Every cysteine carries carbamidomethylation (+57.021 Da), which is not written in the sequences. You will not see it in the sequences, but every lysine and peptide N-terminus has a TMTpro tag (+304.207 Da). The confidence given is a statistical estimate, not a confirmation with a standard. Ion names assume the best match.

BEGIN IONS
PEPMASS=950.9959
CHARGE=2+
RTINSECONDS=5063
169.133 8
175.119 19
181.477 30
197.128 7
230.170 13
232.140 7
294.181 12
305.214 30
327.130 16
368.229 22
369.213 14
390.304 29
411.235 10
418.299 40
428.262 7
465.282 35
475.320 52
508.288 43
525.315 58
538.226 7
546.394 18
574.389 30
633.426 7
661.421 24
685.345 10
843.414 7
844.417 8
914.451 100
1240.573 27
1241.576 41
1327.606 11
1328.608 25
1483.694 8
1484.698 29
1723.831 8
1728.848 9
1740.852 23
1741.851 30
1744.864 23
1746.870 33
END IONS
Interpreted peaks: [(914.45, "y9"), (525.32, "y5"), (475.32, "b2"), (508.29, "y5-NH3"), (1241.58, "y13 isotope"), (418.30, "b1"), (574.39, "b3"), (305.21, "whole tag"), (390.30, "a1"), (1240.57, "y13"), (661.42, "b4"), (175.12, "y1"), (546.39, "a3"), (327.13, "internal PGGD"), (294.18, "internal PPV"), (1327.61, "y14"), (685.35, "y6"), (411.24, "y4-NH3"), (1483.69, "y16"), (169.13, "internal PV-CO"), (428.26, "y4"), (232.14, "y2"), (197.13, "internal PV"), (633.43, "a4"), (843.41, "y8")]
Peptide call: LGVSPGGDAGTCPPVGR
Confidence: very high
Molecular formula: C74[13C]7H134N22[15N]2O26S; Error: -1.3 ppm; Bond coverage: 11 of 16; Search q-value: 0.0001; Species: Mus musculus; Measured neutral mass: 1899.977 Da; Stretches of unproven order: P5-D8, G10-T11, P14-V15

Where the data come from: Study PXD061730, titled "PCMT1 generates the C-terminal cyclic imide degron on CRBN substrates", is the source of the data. Species in the dataset: Homo sapiens and Mus musculus. Sample details: run type: fraction series; material: hippocampus; tmt channels: wild type and Crbn knockout mice (4 each); fraction: 7. The protease here was trypsin. Mass spectrometer Orbitrap Eclipse, fragmentation HCD.